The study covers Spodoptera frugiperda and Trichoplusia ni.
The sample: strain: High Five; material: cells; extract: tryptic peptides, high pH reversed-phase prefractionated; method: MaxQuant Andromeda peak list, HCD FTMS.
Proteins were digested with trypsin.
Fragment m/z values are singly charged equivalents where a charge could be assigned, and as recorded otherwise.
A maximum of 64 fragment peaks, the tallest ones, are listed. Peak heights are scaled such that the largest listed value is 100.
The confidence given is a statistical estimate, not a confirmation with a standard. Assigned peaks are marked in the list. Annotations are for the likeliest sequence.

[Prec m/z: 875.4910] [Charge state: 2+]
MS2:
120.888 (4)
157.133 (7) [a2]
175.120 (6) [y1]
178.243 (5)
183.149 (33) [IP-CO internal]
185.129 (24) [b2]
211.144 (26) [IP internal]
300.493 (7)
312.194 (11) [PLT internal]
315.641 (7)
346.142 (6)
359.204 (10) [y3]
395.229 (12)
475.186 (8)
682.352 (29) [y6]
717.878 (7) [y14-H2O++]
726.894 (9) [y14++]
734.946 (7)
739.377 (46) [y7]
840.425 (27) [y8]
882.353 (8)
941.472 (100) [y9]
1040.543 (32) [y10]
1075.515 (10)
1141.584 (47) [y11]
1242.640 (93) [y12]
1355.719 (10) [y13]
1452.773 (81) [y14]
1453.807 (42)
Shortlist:
  LAIPLTTVTTGPPEPSR (99%)
Modifications: none
Elemental formula: C78H132N20O25
Calculated monoisotopic mass: 1748.9672 Da
Mass error: +0.1 ppm
Intensity explained: 84%
Cleavages seen: 12 of 16
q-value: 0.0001
Residues the ladder does not order: L1-A2, P12-E14, P15-S16